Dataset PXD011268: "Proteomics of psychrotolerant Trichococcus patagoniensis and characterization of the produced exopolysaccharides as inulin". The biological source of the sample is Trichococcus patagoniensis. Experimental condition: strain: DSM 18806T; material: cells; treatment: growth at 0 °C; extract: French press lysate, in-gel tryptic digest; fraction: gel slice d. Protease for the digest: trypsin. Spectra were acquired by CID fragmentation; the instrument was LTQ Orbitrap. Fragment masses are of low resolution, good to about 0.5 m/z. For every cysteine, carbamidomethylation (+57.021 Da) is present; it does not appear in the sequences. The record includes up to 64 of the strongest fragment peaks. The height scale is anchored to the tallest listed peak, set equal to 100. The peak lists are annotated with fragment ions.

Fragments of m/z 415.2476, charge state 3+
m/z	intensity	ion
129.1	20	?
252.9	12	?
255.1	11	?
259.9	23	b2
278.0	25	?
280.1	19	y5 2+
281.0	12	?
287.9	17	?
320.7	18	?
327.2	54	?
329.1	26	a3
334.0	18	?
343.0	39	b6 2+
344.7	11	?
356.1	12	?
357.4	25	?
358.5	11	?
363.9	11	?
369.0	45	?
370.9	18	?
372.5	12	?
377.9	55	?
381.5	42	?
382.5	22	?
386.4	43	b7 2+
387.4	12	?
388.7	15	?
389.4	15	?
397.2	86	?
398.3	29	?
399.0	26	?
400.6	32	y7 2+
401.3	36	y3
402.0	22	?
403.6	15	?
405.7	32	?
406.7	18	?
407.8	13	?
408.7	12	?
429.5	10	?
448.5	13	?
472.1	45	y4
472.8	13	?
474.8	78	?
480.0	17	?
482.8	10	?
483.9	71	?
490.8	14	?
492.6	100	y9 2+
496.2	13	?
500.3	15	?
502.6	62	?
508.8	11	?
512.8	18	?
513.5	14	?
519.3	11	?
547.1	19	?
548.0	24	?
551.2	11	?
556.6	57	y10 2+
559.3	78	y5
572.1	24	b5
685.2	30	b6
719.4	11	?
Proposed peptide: MKPSQLSAILR - 99%
Molecular formula: C54H98N16O15S
Error: +7.3 ppm
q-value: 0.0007